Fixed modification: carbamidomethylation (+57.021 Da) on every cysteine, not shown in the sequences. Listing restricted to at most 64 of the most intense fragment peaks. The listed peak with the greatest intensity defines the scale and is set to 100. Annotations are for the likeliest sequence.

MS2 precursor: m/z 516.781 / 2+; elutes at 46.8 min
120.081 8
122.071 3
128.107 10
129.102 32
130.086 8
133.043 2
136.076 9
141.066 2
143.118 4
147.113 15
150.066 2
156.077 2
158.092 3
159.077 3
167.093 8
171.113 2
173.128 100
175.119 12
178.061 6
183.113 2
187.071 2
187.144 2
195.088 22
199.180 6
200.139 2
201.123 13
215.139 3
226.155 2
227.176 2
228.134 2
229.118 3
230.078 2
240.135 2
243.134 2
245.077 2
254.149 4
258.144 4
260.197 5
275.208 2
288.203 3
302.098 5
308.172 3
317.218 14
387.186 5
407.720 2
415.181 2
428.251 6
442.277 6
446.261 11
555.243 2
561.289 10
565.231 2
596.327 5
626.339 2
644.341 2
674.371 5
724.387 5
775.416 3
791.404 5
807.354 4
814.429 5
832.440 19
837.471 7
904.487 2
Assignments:
y1 147.113
y2 260.197
y3 317.218
y4 446.261
y5 561.289
y6 674.371
y7 775.416
y8 832.440
b2 201.123
b3 258.144
y1-H2O 129.102
y1-NH3 130.086
y4-H2O 428.251
y8-H2O 814.429
y8-H2O++ 407.720
b2-H2O 183.113
b3-H2O 240.135
a2 173.128
GT-H2O internal 141.066
IG-CO internal 143.118
GT internal 159.077
IG internal 171.113
EG internal 187.071
TI-CO internal 187.144
TI internal 215.139
ID internal 229.118
DE internal 245.077
DEG internal 302.098
GTID internal 387.186
IDEG internal 415.181
First choice: SIGTIDEGLK
Estimated confidence: almost certain
Formula: C44H77N11O17
Explained intensity: 64%
Protein: Flagellin (TDE_1477, Q73MN1)
Organism: Treponema denticola
Precursor neutral mass: 1031.547 Da
Order not fixed by the main ion series: S1-I2

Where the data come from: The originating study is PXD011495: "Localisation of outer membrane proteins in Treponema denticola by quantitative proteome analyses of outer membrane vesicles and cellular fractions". The sample originates from Treponema denticola ATCC 35405. The sample: strain: ATCC 35405. Proteins were proteolysed with trypsin. Acquisition instrument: Q Exactive.